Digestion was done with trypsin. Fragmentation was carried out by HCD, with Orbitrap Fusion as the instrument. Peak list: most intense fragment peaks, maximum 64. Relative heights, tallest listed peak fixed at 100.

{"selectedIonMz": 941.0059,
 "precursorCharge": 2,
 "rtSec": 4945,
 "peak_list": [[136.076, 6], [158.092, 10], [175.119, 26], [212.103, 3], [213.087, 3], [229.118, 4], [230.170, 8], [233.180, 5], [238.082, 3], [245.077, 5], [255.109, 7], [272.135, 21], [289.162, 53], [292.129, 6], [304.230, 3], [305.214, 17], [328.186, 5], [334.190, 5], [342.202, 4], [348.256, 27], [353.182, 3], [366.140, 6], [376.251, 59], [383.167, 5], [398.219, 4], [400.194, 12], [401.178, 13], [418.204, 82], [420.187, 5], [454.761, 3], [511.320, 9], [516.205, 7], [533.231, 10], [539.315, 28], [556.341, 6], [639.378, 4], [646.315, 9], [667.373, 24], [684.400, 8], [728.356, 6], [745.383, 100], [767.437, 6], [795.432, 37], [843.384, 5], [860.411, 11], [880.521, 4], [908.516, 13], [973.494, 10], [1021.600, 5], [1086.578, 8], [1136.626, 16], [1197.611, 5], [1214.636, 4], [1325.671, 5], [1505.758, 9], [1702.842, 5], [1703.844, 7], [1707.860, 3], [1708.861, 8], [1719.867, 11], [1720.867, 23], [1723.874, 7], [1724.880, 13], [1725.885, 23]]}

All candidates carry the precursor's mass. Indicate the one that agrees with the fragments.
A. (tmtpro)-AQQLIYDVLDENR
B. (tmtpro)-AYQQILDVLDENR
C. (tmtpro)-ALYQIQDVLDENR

Answer B: (tmtpro)-AYQQILDVLDENR.

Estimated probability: 99%
Annotation:
136.076	imm Y
158.092	y1-NH3+
175.119	y1+
229.118	int. LD
245.077	int. DE
272.135	y2-NH3+
289.162	y2+
292.129	int. YQ
305.214	intact tag
328.186	int. LDV
342.202	int. ILD
348.256	a1+
376.251	b1+
400.194	y3-H2O+
401.178	y3-NH3+
418.204	y3+
420.187	int. YQQ
511.320	a2+
516.205	y4-NH3+
533.231	y4+
539.315	b2+
639.378	a3+
646.315	y5+
667.373	b3+
728.356	y6-NH3+
745.383	y6+
767.437	a4+
795.432	b4+
843.384	y7-NH3+
860.411	y7+
880.521	a5+
908.516	b5+
973.494	y8+
1021.600	b6+
1086.578	y9+
1136.626	b7+
1197.611	y10-NH3+
1214.636	y10+
1325.671	y11-NH3+
1505.758	y12+